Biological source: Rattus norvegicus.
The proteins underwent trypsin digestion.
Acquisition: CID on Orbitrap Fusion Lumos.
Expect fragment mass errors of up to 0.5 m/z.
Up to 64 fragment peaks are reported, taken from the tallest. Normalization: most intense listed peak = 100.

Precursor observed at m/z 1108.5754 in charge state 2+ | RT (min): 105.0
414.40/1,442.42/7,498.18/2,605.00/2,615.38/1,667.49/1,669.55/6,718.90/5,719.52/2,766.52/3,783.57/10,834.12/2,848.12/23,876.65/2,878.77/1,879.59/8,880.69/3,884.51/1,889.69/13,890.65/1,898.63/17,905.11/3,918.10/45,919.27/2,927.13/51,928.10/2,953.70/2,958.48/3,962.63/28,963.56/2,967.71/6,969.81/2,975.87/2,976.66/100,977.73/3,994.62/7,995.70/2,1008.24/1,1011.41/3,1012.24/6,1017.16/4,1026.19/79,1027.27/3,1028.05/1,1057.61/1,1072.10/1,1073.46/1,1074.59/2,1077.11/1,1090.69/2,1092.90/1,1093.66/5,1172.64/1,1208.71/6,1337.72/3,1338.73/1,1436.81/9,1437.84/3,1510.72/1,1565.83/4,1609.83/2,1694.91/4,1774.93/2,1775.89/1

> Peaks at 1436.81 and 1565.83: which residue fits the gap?
The gap comes to 129.02. The residue that fits is glutamate (E), residue mass 129.04.

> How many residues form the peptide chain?
It contains 17 residues.

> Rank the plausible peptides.
(+304.21)-HPQVIDVDEVEETGVVF [99%]

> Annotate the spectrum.
442.42 = b1, 605.00 = b8++, 718.90 = b10++, 766.52 = b4, 783.57 = b11++, 848.12 = b12++, 889.69 = b13-H2O++, 898.63 = b13++, 918.10 = b14-H2O++, 927.13 = b14++, 976.66 = b15++ or b6-H2O, 994.62 = b6, 995.70 = b6 M+1, 1026.19 = b16++, 1093.66 = b7, 1208.71 = b8, 1436.81 = b10, 1437.84 = b10 M+1, 1565.83 = b11, 1694.91 = b12, 1774.93 = y16, 1775.89 = y16 M+1

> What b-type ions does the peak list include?
b1, b4, b6, b7, b8, b10, b11, b12, b13, b14 and b16.